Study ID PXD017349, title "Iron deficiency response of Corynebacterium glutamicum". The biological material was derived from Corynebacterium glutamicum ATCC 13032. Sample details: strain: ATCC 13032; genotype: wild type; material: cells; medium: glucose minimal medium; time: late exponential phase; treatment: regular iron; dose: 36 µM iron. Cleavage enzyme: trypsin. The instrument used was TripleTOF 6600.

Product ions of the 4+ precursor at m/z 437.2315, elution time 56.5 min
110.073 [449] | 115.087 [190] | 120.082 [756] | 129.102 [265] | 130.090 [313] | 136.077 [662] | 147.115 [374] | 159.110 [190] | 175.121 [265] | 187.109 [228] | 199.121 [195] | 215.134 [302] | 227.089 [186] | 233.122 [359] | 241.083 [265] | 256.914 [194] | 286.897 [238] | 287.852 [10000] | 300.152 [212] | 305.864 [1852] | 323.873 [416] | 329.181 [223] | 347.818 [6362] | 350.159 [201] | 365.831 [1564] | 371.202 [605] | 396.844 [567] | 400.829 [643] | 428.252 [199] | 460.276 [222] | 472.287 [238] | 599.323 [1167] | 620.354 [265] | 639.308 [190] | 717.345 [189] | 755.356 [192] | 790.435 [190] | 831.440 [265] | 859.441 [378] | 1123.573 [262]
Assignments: 147.115 (y(1)), 599.323 (b(5)), 859.441 (b(7)), 129.102 (y(1)-H2O), 130.090 (y(1)-NH3), 329.181 (y(3)-H2O), 120.082 (b(2)-NH3^2), 831.440 (a(7)), 136.077 (imm Y)
Best match: VRDLDPYIGQELEAK, 90%
PTMs: none; Molecular formula: C77H124N20O26; Theoretical neutral mass: 1744.8996 Da; Explained intensity: 14%; Source protein: Small ribosomal subunit protein bS1 (Cgl1359, Q8NQR5); Position in protein: 156-170; Observed mass: 1744.897 Da; Residues the ladder does not order: V1-D5, P6-Y7, I8-A14